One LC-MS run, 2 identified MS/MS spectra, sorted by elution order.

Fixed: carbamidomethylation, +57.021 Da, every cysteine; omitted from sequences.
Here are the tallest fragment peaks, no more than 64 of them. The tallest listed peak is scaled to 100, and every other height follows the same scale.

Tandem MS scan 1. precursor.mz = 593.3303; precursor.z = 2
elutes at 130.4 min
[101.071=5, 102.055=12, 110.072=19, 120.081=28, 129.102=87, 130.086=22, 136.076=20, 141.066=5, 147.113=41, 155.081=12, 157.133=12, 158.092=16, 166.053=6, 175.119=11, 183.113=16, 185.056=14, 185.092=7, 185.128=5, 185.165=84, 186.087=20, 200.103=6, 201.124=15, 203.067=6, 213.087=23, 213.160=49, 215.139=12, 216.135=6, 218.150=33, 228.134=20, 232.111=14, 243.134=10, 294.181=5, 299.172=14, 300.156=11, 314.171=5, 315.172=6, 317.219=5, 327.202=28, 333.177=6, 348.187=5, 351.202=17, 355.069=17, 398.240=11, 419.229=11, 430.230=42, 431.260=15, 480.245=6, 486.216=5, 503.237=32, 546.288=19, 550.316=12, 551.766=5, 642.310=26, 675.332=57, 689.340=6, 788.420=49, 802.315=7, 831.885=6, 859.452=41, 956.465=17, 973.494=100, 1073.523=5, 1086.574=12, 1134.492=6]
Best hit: VLNAIEDNGLK
Certainty: confident
Could also be: none found
Molecular formula: C51H88N14O18 | Theoretical neutral mass: 1184.6401 Da | Intensity explained: 65%
Explained peaks: 102.055 is E immonium | 129.102 is y1-H2O+ | 130.086 is y1-NH3+ | 147.113 is y1+ | 157.133 is internal AI-CO | 158.092 is internal NA-CO | 185.128 is internal AI | 185.165 is a2+ | 186.087 is internal NA | 213.160 is b2+ | 215.139 is internal IE-CO | 228.134 is internal LN | 243.134 is internal IE | 299.172 is internal LNA | 314.171 is internal AIE | 317.219 is y3+ | 327.202 is b3+ | 398.240 is b4+ | 430.230 is y8++ | 431.260 is y4+ | 546.288 is y5+ | 675.332 is y6+ | 788.420 is y7+ | 859.452 is y8+ | 956.465 is y9-NH3+ | 973.494 is y9+ | 1086.574 is y10+

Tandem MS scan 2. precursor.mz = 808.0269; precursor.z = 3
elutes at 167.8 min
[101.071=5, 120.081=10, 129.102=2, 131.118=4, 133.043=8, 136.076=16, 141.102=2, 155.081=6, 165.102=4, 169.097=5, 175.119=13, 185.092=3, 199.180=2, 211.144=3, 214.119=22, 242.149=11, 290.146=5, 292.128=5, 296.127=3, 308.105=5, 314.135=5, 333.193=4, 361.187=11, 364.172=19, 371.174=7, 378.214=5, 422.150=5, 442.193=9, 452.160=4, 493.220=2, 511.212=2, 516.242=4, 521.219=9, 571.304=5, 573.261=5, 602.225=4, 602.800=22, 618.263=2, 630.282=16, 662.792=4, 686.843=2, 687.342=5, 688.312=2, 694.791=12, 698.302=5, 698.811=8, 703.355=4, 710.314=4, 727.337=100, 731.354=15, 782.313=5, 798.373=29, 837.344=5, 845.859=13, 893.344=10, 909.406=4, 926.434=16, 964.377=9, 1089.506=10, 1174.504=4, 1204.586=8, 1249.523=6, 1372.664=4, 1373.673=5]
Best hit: VNFCPLPSEQCYQAPGGPEDR at M+1
Certainty: probable
Could also be: none found
Molecular formula: C103H153N29O35S2 | Theoretical neutral mass: 2420.0525 Da | Intensity explained: 75%
Explained peaks: 101.071 is Q immonium | 120.081 is F immonium | 133.043 is C(cam) immonium | 136.076 is Y immonium | 141.102 is internal AP-CO | 155.081 is internal PG | 169.097 is internal AP | 175.119 is y1+ | 185.092 is internal PS | 211.144 is internal PL | 214.119 is b2+ | 290.146 is y2+ | 292.128 is internal YQ | 308.105 is internal FC | 314.135 is internal PSE | 333.193 is a3+ | 361.187 is b3+ | 364.172 is y7++ | 371.174 is internal CPL | 422.150 is internal NFC | 442.193 is internal PSEQ | 452.160 is internal QCY | 493.220 is a4+ | 516.242 is y4+ | 521.219 is b4+ | 573.261 is y5+ | 602.225 is internal PSEQC | 618.263 is b5+ | 630.282 is y6+ | 703.355 is a6+ | 710.314 is y7-NH3+ | 727.337 is y7+ | 731.354 is b6+ | 798.373 is y8+ | 837.344 is y15-NH3++ | 845.859 is y15++ | 909.406 is y9-NH3+ | 926.434 is y9+ | 1089.506 is y10+ | 1249.523 is y11+

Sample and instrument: The sample material stems from Homo sapiens. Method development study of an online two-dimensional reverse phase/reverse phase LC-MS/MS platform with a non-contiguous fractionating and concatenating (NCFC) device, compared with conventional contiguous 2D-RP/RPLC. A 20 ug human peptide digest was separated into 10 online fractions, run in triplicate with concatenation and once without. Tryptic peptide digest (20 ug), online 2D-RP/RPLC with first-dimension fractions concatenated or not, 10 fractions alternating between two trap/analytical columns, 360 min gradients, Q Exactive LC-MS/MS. Experimental condition: fraction: 05. The digesting enzyme was trypsin. Method used for fragmentation: HCD.